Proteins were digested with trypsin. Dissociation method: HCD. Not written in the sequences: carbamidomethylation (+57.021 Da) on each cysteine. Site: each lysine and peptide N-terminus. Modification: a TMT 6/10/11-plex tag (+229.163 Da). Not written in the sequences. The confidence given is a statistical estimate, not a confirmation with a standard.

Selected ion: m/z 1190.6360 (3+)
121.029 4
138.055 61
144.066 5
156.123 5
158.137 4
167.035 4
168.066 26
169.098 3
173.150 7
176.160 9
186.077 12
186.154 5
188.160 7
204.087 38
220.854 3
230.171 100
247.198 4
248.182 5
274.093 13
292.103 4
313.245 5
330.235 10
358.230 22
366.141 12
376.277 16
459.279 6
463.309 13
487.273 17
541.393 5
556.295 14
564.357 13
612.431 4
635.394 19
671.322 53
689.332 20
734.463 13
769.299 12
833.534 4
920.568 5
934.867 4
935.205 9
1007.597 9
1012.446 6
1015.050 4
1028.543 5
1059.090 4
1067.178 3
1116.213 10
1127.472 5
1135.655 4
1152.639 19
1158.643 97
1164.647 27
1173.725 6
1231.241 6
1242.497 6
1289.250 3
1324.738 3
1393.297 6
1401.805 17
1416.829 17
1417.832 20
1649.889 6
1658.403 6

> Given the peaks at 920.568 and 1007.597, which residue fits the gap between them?
The match is serine (S): gap 87.029, residue mass 87.032.

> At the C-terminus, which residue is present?
K = lysine.

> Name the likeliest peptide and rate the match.
QES[Phospho]DPEDDDVKKPALQSSVVATSK 99%

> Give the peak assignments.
[(230.171, "intact tag"), (671.322, "b4-H3PO4"), (358.230, "b1"), (1417.832, "y12 M+1"), (635.394, "y4"), (487.273, "b2"), (1416.829, "y12"), (376.277, "y1"), (556.295, "b3-H3PO4"), (463.309, "y2"), (564.357, "y3"), (734.463, "y5"), (769.299, "b4"), (330.235, "a1"), (1007.597, "y8"), (1012.446, "b7-H3PO4"), (1242.497, "b9-H3PO4"), (459.279, "a2"), (1028.543, "b12-H3PO4++"), (920.568, "y7"), (1127.472, "b8-H3PO4"), (1135.655, "y9"), (833.534, "y6")]

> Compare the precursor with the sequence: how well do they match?
Theoretical m/z = 1190.6301, thus error = +5.0 ppm.